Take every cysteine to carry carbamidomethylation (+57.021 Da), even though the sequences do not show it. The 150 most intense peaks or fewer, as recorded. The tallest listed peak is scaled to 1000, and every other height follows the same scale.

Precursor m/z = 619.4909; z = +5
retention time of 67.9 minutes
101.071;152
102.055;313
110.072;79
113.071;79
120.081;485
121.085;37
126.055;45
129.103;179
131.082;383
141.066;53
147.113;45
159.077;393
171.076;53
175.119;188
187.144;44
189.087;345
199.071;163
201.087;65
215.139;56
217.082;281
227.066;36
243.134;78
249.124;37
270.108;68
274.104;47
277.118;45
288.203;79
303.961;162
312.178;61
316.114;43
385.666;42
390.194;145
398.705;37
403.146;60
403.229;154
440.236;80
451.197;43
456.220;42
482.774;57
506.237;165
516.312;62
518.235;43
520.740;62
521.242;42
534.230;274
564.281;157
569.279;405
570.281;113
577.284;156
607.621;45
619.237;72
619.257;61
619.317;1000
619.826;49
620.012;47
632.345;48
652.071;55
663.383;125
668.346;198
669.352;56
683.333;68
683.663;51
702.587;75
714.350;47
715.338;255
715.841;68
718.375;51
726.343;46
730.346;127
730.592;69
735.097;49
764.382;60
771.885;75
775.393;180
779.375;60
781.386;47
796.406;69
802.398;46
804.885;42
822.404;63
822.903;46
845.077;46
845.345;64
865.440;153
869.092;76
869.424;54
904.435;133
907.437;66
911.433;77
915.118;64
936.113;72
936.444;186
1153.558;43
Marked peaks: 175.119 y1 +R, 312.178 y2 +H, 440.236 y3 +Q, 569.279 y4 +E, 668.346 y5 +V, 796.406 y6 +Q, 398.705 y6^2, 911.433 y7 +D, 456.220 y7^2, 520.740 y8^2 +E, 1153.558 y9 +L, 577.284 y9^2, 715.338 y11^2 +FE, 771.885 y12^2 +I, 822.404 y13^2 +T, 683.333 y16^3 +M(ox)KE, 845.077 y20^3, 936.113 y23^3 +SDA, 159.077 b2 +AS, 779.375 y6-NH3, 390.194 y6-NH3^2, 141.066 b2-H2O, 270.108 b3-H2O, 131.082 a2, 187.144 int. TI-CO, 189.087 int. SE-CO, 199.071 int. SE-H2O, 201.087 int. AE, 215.139 int. TI, 217.082 int. SE, 243.134 int. EI, 249.124 int. FE-CO, 274.104 int. SDA, 277.118 int. FE, 316.114 int. DAE, 403.146 int. ESDA, 101.071 Imm-Q, 102.055 Imm-E, 110.072 Imm-H, 120.081 Imm-F, 121.085 Imm-F 13C, 521.242 y8^2 13C, 570.281 y4 13C, 669.352 y5 13C, 683.663 y16^3 13C, 715.841 y11^2 13C, 822.903 y13^2 13C, 936.444 y23^3 13C
Putative peptide: ASESDAEIKDM(ox)KETIFELEDQVEQHR
Chance of being right: 99%
Other candidates: -
Molecular formula: C129H205N35O51S | Calculated monoisotopic mass: 3092.4244 Da | Mass error: -2.0 ppm | Explained intensity: 56% | Bond coverage: 16 of 25 | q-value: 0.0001 | Protein match: Cytospin-B (Specc1, Q5SXY1) | Location: 651-676

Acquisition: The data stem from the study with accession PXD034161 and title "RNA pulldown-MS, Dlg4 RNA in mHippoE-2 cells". The material is from Mus musculus. Experimental condition: strain: mHippoE-2; material: hippocampal cell line lysate; extract: RNA pulldown, streptavidin-agarose, biotin elution. Protease for the digest: trypsin. Acquisition instrument: Q Exactive HF.